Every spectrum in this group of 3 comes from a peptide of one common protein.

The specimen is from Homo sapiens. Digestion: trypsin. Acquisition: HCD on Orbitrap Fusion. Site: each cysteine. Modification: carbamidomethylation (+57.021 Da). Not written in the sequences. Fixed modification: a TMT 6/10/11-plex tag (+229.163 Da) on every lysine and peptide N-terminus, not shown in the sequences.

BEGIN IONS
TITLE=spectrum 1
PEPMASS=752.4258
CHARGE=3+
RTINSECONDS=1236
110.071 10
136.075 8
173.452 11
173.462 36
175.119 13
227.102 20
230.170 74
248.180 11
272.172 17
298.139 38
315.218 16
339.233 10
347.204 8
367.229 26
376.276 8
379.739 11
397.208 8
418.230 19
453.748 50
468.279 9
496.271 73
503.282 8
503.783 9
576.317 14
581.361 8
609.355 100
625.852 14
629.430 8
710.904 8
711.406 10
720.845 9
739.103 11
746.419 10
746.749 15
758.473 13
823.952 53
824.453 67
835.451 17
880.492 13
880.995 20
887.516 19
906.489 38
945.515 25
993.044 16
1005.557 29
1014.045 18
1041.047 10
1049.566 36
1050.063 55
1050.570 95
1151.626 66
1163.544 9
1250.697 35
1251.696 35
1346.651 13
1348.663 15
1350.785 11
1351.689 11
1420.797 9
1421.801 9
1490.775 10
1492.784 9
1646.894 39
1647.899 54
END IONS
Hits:
1. HEIPEAVVTYEEKPR, 90%
Assigned peaks:
| m/z | ion |
|---|---|
| 609.355 | b3 |
| 1050.570 | y6 |
| 230.170 | tag ion |
| 496.271 | b2 |
| 824.453 | y12 2+ isotope |
| 1151.626 | y7 |
| 1647.899 | y12 isotope |
| 823.952 | y12 2+ |
| 453.748 | b6 2+ |
| 1646.894 | y12 |
| 906.489 | b6 |
| 298.139 | int. PEA |
| 1251.696 | y8 isotope |
| 1250.697 | y8 |
| 1005.557 | b7 |
| 367.229 | b1 |
| 880.995 | y13 2+ isotope |
| 227.102 | int. PE |
| 887.516 | y5 |
| 418.230 | b5 2+ |
| 835.451 | b5 |
| 272.172 | y2 |
| 315.218 | y3 2+ |
| 746.749 | prec-NH3 3+ |
| 576.317 | y7 2+ |
| 625.852 | y8 2+ |
| 175.119 | y1 |
| 758.473 | y4 |
| 880.492 | y13 2+ |
| 379.739 | y4 2+ |
| 711.406 | y10 2+ isotope |
| 339.233 | a1 |
| 110.071 | immonium H |
| 746.419 | prec-H2O 3+ |
| 1421.801 | y10 isotope |
| 503.783 | b7 2+ isotope |
| 468.279 | a2 |
| 1420.797 | y10 |
| 136.075 | immonium Y |
| 503.282 | b7 2+ |
| 397.208 | int. PEAV |
| 710.904 | y10 2+ |
| 581.361 | a3 |
| 629.430 | y3 |

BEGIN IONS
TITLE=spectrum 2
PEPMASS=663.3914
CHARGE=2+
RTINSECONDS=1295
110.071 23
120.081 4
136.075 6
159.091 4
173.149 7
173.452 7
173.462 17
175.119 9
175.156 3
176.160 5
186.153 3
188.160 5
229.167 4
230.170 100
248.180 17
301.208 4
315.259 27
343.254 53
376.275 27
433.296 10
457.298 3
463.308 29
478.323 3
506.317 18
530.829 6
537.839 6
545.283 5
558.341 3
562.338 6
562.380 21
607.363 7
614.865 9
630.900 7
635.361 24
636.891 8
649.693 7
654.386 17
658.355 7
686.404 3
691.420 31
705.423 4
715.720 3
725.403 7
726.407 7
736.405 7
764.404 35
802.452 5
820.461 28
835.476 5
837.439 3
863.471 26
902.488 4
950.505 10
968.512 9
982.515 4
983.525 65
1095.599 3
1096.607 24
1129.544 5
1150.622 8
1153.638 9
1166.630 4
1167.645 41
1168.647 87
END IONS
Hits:
1. LYEEVSK, 99%
Assigned peaks:
| m/z | ion |
|---|---|
| 230.170 | tag ion |
| 983.525 | y6 |
| 343.254 | b1 |
| 764.404 | b4 |
| 691.420 | y4 |
| 463.308 | y2 |
| 820.461 | y5 |
| 315.259 | a1 |
| 376.275 | y1 |
| 863.471 | b5 |
| 635.361 | b3 |
| 562.380 | y3 |
| 506.317 | b2 |
| 654.386 | prec-H2O 2+ |
| 950.505 | b6 |
| 607.363 | a3 |
| 736.405 | a4 |
| 136.075 | immonium Y |
| 802.452 | y5-H2O |
| 835.476 | a5 |
| 478.323 | a2 |

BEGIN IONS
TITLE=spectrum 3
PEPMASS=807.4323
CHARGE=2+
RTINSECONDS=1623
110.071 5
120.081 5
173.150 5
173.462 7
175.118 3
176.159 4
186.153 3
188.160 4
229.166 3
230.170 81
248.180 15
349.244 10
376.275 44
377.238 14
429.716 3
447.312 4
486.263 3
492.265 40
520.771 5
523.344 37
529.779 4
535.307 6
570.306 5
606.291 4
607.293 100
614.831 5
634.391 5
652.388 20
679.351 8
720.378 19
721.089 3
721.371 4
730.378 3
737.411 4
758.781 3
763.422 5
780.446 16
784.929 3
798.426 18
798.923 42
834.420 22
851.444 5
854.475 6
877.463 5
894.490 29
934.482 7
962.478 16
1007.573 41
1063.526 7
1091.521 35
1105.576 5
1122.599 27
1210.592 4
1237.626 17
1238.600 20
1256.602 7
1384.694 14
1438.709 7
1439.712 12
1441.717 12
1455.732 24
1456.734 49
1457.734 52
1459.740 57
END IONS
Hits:
1. FDDINQEFK, 99%
Assigned peaks:
| m/z | ion |
|---|---|
| 607.293 | b3 |
| 230.170 | tag ion |
| 376.275 | y1 |
| 798.923 | prec-NH3 2+ |
| 1007.573 | y6 |
| 492.265 | b2 |
| 523.344 | y2 |
| 1091.521 | b7 |
| 894.490 | y5 |
| 1122.599 | y7 |
| 834.420 | b5 |
| 652.388 | y3 |
| 1238.600 | b8 |
| 720.378 | b4 |
| 798.426 | prec-H2O 2+ |
| 1237.626 | y8 |
| 780.446 | y4 |
| 962.478 | b6 |
| 377.238 | b1 |
| 349.244 | a1 |
| 934.482 | a6 |
| 1063.526 | a7 |
| 877.463 | y5-NH3 |
| 120.081 | immonium F |
| 763.422 | y4-NH3 |
| 1105.576 | y7-NH3 |
| 1210.592 | a8 |

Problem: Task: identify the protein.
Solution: Dynein axonemal heavy chain 17 (DNAH17, Q9UFH2).